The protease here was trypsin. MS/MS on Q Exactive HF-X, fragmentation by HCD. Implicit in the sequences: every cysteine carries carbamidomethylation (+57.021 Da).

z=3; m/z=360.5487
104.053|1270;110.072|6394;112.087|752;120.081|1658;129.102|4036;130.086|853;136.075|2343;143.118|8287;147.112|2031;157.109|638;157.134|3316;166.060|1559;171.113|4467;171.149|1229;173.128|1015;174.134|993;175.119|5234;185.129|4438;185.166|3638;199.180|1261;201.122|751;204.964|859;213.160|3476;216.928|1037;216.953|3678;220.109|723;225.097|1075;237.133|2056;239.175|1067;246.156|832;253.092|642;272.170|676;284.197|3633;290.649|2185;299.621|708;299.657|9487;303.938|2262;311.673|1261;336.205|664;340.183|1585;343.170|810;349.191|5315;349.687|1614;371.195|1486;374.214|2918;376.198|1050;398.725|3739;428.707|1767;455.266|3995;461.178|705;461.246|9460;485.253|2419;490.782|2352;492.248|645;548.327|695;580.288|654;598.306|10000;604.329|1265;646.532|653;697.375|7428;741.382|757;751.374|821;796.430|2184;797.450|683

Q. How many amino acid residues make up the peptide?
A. The peptide is 11 residues long.

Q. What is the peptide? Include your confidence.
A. VALVVHSGAAR (confident, 99%)

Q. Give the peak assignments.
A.
ion	m/z
y1	175.119
y2	246.156
y4	374.214
y5	461.246
y6	598.306
y6²⁺	299.657
y7	697.375
y7²⁺	349.191
y8²⁺	398.725
y9²⁺	455.266
y10²⁺	490.782
b2	171.113
b3	284.197
y1-H2O	157.109
y6-H2O²⁺	290.649
y7-H2O²⁺	340.183
a2	143.118
int AL-CO	157.134
int AL	185.129
int LV-CO	185.166
int LV	213.160
int HS	225.097
int VH	237.133
int VVH	336.205
Imm-H	110.072
Imm-R-NH3	112.087

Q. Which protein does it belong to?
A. Syntaxin-4 (Stx4, P70452), residues 23 to 33; the same sequence is also encoded elsewhere (other genes: 1).

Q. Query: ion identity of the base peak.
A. Assignment for m/z 598.306: y6, i.e. the last 6 residues (HSGAAR), charge 1+.